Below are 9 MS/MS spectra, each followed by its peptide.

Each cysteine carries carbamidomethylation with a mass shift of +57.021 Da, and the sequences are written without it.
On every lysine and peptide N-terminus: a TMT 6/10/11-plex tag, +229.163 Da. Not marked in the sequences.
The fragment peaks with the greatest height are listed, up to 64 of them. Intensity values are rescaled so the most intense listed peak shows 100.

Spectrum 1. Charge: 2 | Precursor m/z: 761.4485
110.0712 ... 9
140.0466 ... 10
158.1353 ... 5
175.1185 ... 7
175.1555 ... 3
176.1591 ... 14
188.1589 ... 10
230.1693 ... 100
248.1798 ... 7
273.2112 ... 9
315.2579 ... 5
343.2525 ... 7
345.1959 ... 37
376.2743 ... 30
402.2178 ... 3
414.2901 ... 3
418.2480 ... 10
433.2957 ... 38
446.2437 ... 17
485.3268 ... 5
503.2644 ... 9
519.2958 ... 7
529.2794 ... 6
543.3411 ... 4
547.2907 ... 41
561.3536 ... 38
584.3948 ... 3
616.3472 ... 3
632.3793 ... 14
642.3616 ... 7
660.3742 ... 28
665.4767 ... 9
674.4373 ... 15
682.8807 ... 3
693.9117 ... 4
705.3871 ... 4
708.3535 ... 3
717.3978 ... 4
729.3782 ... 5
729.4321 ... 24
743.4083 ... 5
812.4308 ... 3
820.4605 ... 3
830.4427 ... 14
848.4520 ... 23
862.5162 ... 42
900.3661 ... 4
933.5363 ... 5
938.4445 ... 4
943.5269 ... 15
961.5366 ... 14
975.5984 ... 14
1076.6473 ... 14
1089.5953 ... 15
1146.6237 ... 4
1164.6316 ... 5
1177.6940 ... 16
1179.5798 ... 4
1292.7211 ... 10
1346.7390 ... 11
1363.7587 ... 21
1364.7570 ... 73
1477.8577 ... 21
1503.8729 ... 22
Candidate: DTTITSIQGK, very strong
Error: +0.6 ppm; Residues whose order the peaks leave open: T5-S6
Assignments: 230.1693 (cleaved tag), 345.1959 (b1), 376.2743 (y1), 418.2480 (a2), 433.2957 (y2), 446.2437 (b2), 519.2958 (a3), 529.2794 (b3-18), 543.3411 (y3-18), 547.2907 (b3), 561.3536 (y3), 632.3793 (a4), 642.3616 (b4-18), 660.3742 (b4), 674.4373 (y4), 743.4083 (b5-18), 820.4605 (a6), 830.4427 (b6-18), 848.4520 (b6), 862.5162 (y6), 933.5363 (a7), 943.5269 (b7-18), 961.5366 (b7), 975.5984 (y7), 1076.6473 (y8), 1089.5953 (b8), 1146.6237 (b9), 1177.6940 (y9)

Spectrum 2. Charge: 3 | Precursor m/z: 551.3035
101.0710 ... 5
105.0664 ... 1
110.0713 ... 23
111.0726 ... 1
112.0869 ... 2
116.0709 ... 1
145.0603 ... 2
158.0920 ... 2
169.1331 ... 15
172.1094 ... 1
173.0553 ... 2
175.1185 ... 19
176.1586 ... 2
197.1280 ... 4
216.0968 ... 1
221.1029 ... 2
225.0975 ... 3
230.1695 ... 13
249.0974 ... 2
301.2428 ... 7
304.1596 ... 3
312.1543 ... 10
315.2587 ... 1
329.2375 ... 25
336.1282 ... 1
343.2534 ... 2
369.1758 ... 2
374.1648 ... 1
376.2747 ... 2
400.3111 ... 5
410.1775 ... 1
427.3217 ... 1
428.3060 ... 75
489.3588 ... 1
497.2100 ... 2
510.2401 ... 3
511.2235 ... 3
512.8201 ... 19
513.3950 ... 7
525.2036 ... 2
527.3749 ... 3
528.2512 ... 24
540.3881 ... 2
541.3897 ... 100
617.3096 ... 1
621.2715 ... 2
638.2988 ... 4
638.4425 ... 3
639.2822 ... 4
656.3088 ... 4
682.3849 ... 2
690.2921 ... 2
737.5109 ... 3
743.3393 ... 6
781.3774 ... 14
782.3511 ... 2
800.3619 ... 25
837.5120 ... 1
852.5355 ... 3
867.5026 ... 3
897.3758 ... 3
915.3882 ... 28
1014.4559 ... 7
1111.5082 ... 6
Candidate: VVIPVDGSQHSER, very strong
Error: -0.3 ppm; Residues whose order the peaks leave open: H10-S11
Assignments: 101.0710 (imm Q), 110.0713 (imm H), 112.0869 (imm R-17), 145.0603 (internal-GS), 158.0920 (y1-17), 169.1331 (internal-PV-28), 173.0553 (internal-DG), 175.1185 (y1), 197.1280 (internal-PV), 216.0968 (internal-SQ), 225.0975 (internal-HS), 230.1695 (cleaved tag), 301.2428 (a1), 304.1596 (y2), 312.1543 (internal-PVD), 329.2375 (b1), 369.1758 (internal-PVDG), 374.1648 (y3-17), 400.3111 (a2), 410.1775 (internal-GSQH), 428.3060 (b2), 510.2401 (y4-18), 511.2235 (y4-17), 513.3950 (a3), 528.2512 (y4), 541.3897 (b3), 638.2988 (y5-18), 638.4425 (b4), 639.2822 (y5-17), 656.3088 (y5), 737.5109 (b5), 743.3393 (y6), 782.3511 (y7-18), 800.3619 (y7), 852.5355 (b6), 897.3758 (y8-18), 915.3882 (y8), 1014.4559 (y9), 1111.5082 (y10)

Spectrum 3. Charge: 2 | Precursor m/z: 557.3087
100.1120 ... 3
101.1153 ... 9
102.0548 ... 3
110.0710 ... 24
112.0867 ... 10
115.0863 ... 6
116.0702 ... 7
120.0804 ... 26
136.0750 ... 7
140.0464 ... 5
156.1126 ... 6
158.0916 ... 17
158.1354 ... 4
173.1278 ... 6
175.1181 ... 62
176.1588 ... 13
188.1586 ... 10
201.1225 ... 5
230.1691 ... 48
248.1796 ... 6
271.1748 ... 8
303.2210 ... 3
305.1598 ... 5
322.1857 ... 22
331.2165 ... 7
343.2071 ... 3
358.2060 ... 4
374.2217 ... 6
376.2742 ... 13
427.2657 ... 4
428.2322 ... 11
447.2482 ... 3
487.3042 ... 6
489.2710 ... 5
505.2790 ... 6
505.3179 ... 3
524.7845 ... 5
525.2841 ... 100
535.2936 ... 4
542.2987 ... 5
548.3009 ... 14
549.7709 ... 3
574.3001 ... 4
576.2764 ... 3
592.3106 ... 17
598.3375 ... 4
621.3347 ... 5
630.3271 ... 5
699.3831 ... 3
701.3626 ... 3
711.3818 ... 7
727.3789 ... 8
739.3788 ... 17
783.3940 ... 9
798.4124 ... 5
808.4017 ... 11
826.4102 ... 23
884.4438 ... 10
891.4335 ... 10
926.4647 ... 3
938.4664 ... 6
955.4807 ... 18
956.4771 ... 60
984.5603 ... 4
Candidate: TSSSFSLR, very strong
Error: -0.0 ppm; Residues whose order the peaks leave open: none
Assignments: 112.0867 (imm R-17), 120.0804 (imm F), 158.0916 (y1-17), 175.1181 (y1), 230.1691 (cleaved tag), 271.1748 (y2-17), 303.2210 (a1), 331.2165 (b1), 358.2060 (y3-17), 505.2790 (b3), 548.3009 (precursor-18^2+), 574.3001 (b4-18), 592.3106 (b4), 711.3818 (a5), 739.3788 (b5), 783.3940 (y7), 798.4124 (a6), 808.4017 (b6-18), 826.4102 (b6)

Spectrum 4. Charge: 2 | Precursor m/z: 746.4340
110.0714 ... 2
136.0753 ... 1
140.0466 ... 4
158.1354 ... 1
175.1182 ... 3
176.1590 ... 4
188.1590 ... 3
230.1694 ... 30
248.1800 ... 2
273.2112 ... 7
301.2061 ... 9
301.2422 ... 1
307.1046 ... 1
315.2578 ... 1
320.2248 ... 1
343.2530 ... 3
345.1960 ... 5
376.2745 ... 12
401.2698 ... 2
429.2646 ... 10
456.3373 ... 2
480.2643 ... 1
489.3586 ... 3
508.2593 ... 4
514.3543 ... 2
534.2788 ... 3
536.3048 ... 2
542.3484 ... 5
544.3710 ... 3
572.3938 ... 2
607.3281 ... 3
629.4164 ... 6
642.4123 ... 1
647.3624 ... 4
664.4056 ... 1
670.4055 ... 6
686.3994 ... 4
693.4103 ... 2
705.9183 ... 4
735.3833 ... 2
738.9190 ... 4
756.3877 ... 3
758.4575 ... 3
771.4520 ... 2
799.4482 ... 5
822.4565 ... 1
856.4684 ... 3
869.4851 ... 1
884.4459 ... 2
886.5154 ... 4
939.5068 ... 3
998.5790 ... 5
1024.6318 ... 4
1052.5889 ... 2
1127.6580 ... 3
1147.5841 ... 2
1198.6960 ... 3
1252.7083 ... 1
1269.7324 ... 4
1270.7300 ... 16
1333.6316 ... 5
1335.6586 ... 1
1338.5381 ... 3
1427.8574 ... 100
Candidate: AQLQEGM[+15.9949]IK, very strong
Error: +0.1 ppm; Residues whose order the peaks leave open: none
Assignments: 230.1694 (cleaved tag), 273.2112 (a1), 301.2061 (b1), 376.2745 (y1), 401.2698 (a2), 429.2646 (b2), 489.3586 (y2), 514.3543 (a3), 542.3484 (b3), 572.3938 (y3-64), 629.4164 (y4-64), 642.4123 (a4), 670.4055 (b4), 693.4103 (y4), 758.4575 (y5-64), 771.4520 (a5), 799.4482 (b5), 822.4565 (y5), 856.4684 (b6), 886.5154 (y6-64), 939.5068 (b7-64), 1052.5889 (b8-64), 1127.6580 (y8-64)

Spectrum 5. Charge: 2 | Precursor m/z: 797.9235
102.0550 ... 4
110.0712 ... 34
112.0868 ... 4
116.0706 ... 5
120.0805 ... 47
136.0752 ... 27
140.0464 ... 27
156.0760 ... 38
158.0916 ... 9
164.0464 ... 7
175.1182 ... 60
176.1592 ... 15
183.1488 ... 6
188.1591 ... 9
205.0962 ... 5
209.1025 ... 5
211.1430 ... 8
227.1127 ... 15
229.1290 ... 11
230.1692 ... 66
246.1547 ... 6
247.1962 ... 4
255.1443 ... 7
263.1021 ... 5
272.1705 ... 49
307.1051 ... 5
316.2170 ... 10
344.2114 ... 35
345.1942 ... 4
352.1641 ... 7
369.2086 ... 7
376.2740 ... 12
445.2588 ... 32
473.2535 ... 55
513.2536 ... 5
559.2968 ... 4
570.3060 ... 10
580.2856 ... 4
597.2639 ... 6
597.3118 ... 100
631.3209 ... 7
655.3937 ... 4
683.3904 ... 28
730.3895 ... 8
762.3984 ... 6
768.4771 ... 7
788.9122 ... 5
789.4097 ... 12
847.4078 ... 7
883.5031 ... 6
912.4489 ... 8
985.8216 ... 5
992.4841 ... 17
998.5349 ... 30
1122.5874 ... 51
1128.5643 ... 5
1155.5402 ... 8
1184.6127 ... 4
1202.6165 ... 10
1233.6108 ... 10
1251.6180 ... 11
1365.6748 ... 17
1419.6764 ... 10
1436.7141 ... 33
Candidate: NEPIISDFGFAR, very strong
Error: -1.8 ppm; Residues whose order the peaks leave open: I5-S6, F8-G9
Assignments: 102.0550 (imm E), 112.0868 (imm R-17), 120.0805 (imm F), 158.0916 (y1-17), 175.1182 (y1), 183.1488 (internal-PI-28), 205.0962 (internal-FG), 211.1430 (internal-PI), 229.1290 (y2-17), 230.1692 (cleaved tag), 246.1547 (y2), 263.1021 (internal-DF), 316.2170 (a1), 344.2114 (b1), 352.1641 (internal-FGF), 445.2588 (a2), 473.2535 (b2), 570.3060 (b3), 580.2856 (y5-17), 597.3118 (y5), 655.3937 (a4), 683.3904 (b4), 788.9122 (precursor-18^2+), 789.4097 (precursor-17^2+), 883.5031 (b6), 912.4489 (y8), 998.5349 (b7), 1122.5874 (y10), 1128.5643 (b8-17), 1184.6127 (b9-18), 1202.6165 (b9), 1233.6108 (y11-18)

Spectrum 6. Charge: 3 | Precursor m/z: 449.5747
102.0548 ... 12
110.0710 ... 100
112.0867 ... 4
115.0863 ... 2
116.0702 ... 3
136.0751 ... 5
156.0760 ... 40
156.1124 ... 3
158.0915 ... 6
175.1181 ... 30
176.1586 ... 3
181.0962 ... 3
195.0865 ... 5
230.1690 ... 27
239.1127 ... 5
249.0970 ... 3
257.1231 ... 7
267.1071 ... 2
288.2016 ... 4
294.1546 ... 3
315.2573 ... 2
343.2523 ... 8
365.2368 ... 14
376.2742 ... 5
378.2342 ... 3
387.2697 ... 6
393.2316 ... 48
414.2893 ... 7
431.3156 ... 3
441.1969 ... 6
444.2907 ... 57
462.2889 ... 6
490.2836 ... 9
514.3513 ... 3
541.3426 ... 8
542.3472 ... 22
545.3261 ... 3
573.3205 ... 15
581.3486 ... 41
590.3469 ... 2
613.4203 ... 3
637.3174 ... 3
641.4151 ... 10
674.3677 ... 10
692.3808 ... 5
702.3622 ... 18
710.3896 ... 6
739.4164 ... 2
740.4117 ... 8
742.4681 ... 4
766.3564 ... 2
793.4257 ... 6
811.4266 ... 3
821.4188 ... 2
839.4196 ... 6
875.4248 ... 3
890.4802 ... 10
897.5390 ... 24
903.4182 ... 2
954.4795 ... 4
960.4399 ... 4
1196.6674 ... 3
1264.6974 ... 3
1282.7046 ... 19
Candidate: YPM[+15.9949]EHGVIR, very strong
Error: +0.5 ppm; Residues whose order the peaks leave open: none
Assignments: 102.0548 (imm E), 110.0710 (imm H), 112.0867 (imm R-17), 136.0751 (imm Y), 158.0915 (y1-17), 175.1181 (y1), 195.0865 (internal-HG), 230.1690 (cleaved tag), 239.1127 (internal-EH-28), 249.0970 (internal-EH-18), 267.1071 (internal-EH), 288.2016 (y2), 294.1546 (internal-HGV), 365.2368 (a1), 387.2697 (y3), 393.2316 (b1), 444.2907 (y4), 462.2889 (a2), 490.2836 (b2), 573.3205 (b3-64), 581.3486 (y5), 637.3174 (b3), 692.3808 (y6-18), 702.3622 (b4-64), 710.3896 (y6), 766.3564 (b4), 793.4257 (y7-64), 839.4196 (y7-18), 875.4248 (a5), 890.4802 (y8-64), 903.4182 (b5), 954.4795 (y8), 960.4399 (b6)

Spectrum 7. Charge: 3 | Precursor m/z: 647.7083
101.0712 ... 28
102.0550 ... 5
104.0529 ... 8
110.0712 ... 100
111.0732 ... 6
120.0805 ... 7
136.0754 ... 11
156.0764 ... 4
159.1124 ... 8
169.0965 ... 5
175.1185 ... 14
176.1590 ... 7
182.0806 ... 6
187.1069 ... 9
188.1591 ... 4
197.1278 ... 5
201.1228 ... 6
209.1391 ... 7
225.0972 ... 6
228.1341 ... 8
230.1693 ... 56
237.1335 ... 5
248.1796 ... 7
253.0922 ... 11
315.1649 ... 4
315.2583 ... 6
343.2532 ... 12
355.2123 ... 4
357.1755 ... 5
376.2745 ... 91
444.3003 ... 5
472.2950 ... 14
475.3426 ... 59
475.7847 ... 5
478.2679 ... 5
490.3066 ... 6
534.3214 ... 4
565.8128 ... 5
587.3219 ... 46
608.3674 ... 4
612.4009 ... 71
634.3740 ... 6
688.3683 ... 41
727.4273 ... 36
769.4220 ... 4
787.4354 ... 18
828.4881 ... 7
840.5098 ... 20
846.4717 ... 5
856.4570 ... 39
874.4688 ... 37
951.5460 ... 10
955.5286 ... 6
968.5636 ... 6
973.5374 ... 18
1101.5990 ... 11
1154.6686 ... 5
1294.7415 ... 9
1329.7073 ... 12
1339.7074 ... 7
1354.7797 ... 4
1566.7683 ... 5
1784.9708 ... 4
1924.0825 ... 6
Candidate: IEDTVSVQLDHVK, very strong
Error: +2.4 ppm; Residues whose order the peaks leave open: none
Assignments: 101.0712 (imm Q), 102.0550 (imm E), 110.0712 (imm H), 111.0732 (imm H M+1), 159.1124 (internal-VS-28), 169.0965 (internal-VS-18), 187.1069 (internal-VS), 201.1228 (internal-TV), 209.1391 (internal-HV-28), 225.0972 (internal-DH-28), 228.1341 (internal-VQ), 230.1693 (cleaved tag), 237.1335 (internal-HV), 253.0922 (internal-DH), 315.1649 (internal-SVQ), 315.2583 (a1), 343.2532 (b1), 355.2123 (y4-18^2+), 357.1755 (internal-QLD), 376.2745 (y1), 444.3003 (a2), 472.2950 (b2), 475.3426 (y2), 475.7847 (y6-18^2+), 534.3214 (y7^2+), 587.3219 (b3), 612.4009 (y3), 688.3683 (b4), 727.4273 (y4), 769.4220 (b5-18), 787.4354 (b5), 840.5098 (y5), 846.4717 (a6), 856.4570 (b6-18), 874.4688 (b6), 951.5460 (y6-17), 955.5286 (b7-18), 968.5636 (y6), 973.5374 (b7), 1101.5990 (b8), 1154.6686 (y8), 1329.7073 (b10), 1354.7797 (y10)

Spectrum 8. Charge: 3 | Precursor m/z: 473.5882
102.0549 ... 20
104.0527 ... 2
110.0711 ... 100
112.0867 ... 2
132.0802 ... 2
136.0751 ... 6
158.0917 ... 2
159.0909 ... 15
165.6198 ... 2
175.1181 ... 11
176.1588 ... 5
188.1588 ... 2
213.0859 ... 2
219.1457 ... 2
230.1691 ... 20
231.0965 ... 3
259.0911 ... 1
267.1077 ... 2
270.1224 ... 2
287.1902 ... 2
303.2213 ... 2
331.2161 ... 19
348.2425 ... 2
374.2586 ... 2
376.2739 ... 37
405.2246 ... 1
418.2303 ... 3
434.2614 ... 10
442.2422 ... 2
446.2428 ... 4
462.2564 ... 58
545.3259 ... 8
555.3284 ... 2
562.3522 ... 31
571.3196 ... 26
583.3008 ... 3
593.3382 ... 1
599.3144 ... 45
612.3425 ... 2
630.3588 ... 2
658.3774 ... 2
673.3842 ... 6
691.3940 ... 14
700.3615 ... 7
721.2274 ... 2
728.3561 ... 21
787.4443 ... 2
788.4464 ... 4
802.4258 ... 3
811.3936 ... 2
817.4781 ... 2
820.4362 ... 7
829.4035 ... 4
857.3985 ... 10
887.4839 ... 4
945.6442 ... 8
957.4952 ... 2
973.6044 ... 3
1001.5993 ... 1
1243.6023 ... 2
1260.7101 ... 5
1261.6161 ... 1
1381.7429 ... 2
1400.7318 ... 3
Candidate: TMHEEWK, very strong
Error: -0.1 ppm; Residues whose order the peaks leave open: none
Assignments: 102.0549 (imm E), 104.0527 (imm M), 110.0711 (imm H), 159.0909 (imm W), 230.1691 (cleaved tag), 231.0965 (internal-EE-28), 259.0911 (internal-EE), 267.1077 (internal-HE), 303.2213 (a1), 331.2161 (b1), 376.2739 (y1), 434.2614 (a2), 462.2564 (b2), 545.3259 (y2-17), 562.3522 (y2), 571.3196 (a3), 599.3144 (b3), 673.3842 (y3-18), 691.3940 (y3), 700.3615 (a4), 728.3561 (b4), 802.4258 (y4-18), 820.4362 (y4), 829.4035 (a5), 857.3985 (b5), 957.4952 (y5)

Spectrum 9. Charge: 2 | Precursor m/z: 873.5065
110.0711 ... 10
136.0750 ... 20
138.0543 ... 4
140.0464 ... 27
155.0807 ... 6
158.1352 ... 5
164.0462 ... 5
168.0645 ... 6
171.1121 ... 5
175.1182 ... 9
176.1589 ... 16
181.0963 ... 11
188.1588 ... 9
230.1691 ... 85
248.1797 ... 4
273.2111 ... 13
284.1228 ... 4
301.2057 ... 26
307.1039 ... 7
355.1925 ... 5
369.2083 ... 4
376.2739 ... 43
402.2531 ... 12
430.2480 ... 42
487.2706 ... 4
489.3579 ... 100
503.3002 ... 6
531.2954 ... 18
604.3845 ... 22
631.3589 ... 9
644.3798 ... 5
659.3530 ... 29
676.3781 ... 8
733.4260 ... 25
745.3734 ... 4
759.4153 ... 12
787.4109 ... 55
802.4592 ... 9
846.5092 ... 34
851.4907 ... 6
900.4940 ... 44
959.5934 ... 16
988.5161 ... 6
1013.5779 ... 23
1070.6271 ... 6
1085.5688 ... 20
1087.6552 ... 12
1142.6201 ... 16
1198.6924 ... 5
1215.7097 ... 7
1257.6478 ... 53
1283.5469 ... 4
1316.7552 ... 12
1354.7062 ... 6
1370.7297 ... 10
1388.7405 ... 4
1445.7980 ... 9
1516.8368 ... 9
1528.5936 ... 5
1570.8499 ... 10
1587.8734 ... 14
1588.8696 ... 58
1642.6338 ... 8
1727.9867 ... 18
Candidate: AETQQIIEDLK, very strong
Error: +0.5 ppm; Residues whose order the peaks leave open: none
Assignments: 230.1691 (cleaved tag), 273.2111 (a1), 301.2057 (b1), 376.2739 (y1), 402.2531 (a2), 430.2480 (b2), 489.3579 (y2), 503.3002 (a3), 531.2954 (b3), 604.3845 (y3), 631.3589 (a4), 659.3530 (b4), 733.4260 (y4), 759.4153 (a5), 787.4109 (b5), 846.5092 (y5), 900.4940 (b6), 959.5934 (y6), 1013.5779 (b7), 1070.6271 (y7-17), 1087.6552 (y7), 1142.6201 (b8), 1198.6924 (y8-17), 1215.7097 (y8), 1257.6478 (b9), 1316.7552 (y9), 1370.7297 (b10), 1445.7980 (y10)

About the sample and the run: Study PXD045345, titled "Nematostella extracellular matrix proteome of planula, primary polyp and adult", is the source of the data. Species sampled: Nematostella vectensis. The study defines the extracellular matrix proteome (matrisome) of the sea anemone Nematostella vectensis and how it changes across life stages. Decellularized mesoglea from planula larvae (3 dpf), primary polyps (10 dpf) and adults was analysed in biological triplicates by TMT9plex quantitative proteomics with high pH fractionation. Proteolytic enzyme: trypsin. Spectra were acquired on Q Exactive.